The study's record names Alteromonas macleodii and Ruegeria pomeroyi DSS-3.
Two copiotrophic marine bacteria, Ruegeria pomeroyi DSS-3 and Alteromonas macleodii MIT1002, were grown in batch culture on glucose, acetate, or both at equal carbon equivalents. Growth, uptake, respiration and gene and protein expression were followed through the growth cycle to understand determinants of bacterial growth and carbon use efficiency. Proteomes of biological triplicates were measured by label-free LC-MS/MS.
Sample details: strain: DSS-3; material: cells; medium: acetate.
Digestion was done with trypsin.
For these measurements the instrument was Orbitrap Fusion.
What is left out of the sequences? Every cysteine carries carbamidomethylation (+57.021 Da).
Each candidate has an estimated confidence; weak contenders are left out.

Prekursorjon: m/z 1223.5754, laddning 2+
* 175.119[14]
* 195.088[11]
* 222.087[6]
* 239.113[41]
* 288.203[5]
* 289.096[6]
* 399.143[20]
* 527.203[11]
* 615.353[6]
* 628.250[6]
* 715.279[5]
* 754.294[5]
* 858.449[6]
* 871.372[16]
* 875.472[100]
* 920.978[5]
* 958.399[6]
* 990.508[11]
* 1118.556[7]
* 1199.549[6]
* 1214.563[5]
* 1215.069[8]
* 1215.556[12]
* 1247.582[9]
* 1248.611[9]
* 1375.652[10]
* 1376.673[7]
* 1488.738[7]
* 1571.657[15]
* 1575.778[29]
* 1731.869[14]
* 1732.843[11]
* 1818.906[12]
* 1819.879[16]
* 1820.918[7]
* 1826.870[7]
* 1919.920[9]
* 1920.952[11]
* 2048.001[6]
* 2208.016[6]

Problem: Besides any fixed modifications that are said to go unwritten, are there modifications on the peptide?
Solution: No modifications to list.

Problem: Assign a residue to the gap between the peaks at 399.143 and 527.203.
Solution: The difference is 128.060, which corresponds to glutamine (Q), residue mass 128.059.

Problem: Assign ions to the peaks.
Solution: 175.12 is y1, 288.20 is y2, 615.35 is y5, 875.47 is y7, 990.51 is y8, 1118.56 is y9, 1247.58 is y10, 1375.65 is y11, 1488.74 is y12, 1575.78 is y13, 1731.87 is y15, 1818.91 is y16, 1919.92 is y17, 2048.00 is y18, 2208.02 is y19, 239.11 is b2, 399.14 is b3, 527.20 is b4, 628.25 is b5, 715.28 is b6, 871.37 is b8, 958.40 is b9, 1199.55 is b11, 1571.66 is b14, 858.45 is y7-NH3, 754.29 is b7-H2O, 1214.56 is precursor-H2O++, 1215.07 is precursor-NH3++, 289.10 is int. CQ

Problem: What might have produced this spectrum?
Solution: THCQTSGVSLQEQDPYNNVIR
Assignment confidence: very high, 99%